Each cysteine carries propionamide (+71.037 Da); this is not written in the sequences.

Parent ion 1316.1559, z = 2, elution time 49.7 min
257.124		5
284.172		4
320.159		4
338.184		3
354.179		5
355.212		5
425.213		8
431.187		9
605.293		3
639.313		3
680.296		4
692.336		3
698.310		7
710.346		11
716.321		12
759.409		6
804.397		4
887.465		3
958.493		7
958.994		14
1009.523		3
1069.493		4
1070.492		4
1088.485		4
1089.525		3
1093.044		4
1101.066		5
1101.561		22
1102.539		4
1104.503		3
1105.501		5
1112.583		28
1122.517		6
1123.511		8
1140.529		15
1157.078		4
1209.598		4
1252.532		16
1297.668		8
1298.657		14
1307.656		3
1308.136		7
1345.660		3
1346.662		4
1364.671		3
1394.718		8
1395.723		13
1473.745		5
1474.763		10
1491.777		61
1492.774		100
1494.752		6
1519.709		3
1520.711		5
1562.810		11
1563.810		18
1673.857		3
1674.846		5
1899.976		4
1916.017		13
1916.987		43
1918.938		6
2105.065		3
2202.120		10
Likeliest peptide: SSQQPSTPQQAPPGQPQQGTFVAHK [90%]
PTMs: none
Error: +5.1 ppm
Backbone bonds with an ion: 11 of 24
Source protein: Zinc finger CCCH domain-containing protein 18 (ZC3H18, Q86VM9)
Taxon: Homo sapiens
Stretches of unproven order: S1-Q4, P5-T7, P8-Q10, G14-Q15, P16-Q17, G19-V22, H24-K25
Peak labels: 284.172 y2+ | 338.184 y3-NH3+ | 354.179 int(QQP) | 355.212 y3+ | 425.213 int(PQQA) | 431.187 b4+ | 639.313 int(PSTPQQ) | 698.310 b7-H2O+ | 716.321 b7+ | 759.409 y7+ | 887.465 y8+ | 958.493 y18++ | 958.994 y18++ iso1 | 1069.493 b10+ | 1070.492 b10+ iso1 | 1101.066 y21++ | 1112.583 y10+ | 1122.517 b11-H2O+ | 1123.511 b11-NH3+ | 1140.529 b11+ | 1297.668 y12+ | 1394.718 y13+ | 1395.723 y13+ iso1 | 1473.745 y14-H2O+ | 1474.763 y14-NH3+ | 1491.777 y14+ | 1492.774 y14+ iso1 | 1519.709 b15+ | 1520.711 b15+ iso1 | 1562.810 y15+ | 1563.810 y15+ iso1 | 1673.857 y16-NH3+ | 1674.846 y16-NH3+ iso1

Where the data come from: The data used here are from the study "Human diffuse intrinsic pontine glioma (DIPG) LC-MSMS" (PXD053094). Organism(s): Homo sapiens. Sample details: material: anti-Flag immunoprecipitate from whole-cell lysate; extract: Flag affinity pull-down, SDS-PAGE gel bands. The digestion used trypsin. Mass spectrometer: Q Exactive HF. Fragmentation method: HCD.